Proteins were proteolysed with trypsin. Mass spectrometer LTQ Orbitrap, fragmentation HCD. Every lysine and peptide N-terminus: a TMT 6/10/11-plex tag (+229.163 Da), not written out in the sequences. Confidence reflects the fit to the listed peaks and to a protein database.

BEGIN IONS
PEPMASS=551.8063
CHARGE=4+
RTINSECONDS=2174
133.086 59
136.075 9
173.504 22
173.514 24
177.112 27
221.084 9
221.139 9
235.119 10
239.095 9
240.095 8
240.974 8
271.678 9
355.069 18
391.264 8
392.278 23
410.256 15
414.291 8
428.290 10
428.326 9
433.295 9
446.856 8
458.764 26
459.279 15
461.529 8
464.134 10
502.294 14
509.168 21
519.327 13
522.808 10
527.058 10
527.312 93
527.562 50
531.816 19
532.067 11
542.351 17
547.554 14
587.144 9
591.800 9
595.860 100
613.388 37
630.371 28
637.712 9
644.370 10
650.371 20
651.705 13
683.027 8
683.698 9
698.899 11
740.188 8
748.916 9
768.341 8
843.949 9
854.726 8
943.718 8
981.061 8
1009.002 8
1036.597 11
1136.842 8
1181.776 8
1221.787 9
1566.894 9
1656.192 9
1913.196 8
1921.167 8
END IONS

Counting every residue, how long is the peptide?
Peptide length = 14 residues.

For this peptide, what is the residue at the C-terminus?
Lysine, i.e. K.

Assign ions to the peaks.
{"y2": 433.295, "y7++": 595.860, "b2": 414.291, "b3": 542.351, "b4": 613.388, "y8-H3PO4++": 630.371, "y9-H3PO4++": 698.899, "b7-H3PO4++": 458.764, "precursor-H3PO4++++": 527.312, "precursor-NH3++++": 547.554, "precursor-H3PO4++++ 13C": 527.562}

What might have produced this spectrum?
ALQAPHS(+79.97)PSKTDGK
ID confidence: very strong

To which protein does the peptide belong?
Pre-B-cell leukemia transcription factor-interacting protein 1 (PBXIP1, Q96AQ6), residues 37 to 50.

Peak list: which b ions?
b2, b3 and b4.

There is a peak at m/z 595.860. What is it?
That peak, m/z 595.860, is y7++: the last 7 residues (PSKTDGK), charge 2+.